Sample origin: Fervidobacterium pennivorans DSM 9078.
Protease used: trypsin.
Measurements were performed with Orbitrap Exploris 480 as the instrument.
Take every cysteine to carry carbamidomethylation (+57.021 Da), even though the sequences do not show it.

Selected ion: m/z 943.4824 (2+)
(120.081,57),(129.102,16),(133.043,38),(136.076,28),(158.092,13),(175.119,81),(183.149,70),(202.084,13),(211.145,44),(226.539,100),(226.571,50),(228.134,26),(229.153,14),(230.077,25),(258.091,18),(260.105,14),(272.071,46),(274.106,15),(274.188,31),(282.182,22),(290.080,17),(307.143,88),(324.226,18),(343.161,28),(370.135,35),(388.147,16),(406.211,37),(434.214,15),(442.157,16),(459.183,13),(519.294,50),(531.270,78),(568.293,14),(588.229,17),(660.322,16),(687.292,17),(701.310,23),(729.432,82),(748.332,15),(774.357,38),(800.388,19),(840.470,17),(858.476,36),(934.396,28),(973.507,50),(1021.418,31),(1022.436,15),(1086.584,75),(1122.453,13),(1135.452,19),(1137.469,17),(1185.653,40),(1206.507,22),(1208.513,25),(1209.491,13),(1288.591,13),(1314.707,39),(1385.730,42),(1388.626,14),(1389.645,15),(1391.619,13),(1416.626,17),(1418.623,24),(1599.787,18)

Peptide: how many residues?
The peptide is 17 residues long.

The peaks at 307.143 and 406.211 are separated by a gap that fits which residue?
Taking the difference yields 99.068, in agreement with valine (V), residue mass 99.068.

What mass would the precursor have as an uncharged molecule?
1884.950 Da, where the mass equals 2 times (m/z − 1.00728).

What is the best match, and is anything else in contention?
INDSAAEVLDEPILVCK, firm

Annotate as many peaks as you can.
307.143 -> y2 | 406.211 -> y3 | 519.294 -> y4 | 729.432 -> y6 | 858.476 -> y7 | 973.507 -> y8 | 1086.584 -> y9 | 1185.653 -> y10 | 1314.707 -> y11 | 1385.730 -> y12 | 228.134 -> b2 | 343.161 -> b3 | 701.310 -> b7 | 129.102 -> y1-H2O | 840.470 -> y7-H2O | 324.226 -> internal-PIL | 388.147 -> internal-NDSA | 133.043 -> Imm-C(cam)

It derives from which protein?
Acyl-CoA hydrolase (Ferpe_0538, H9UAY3), residues 105 to 121.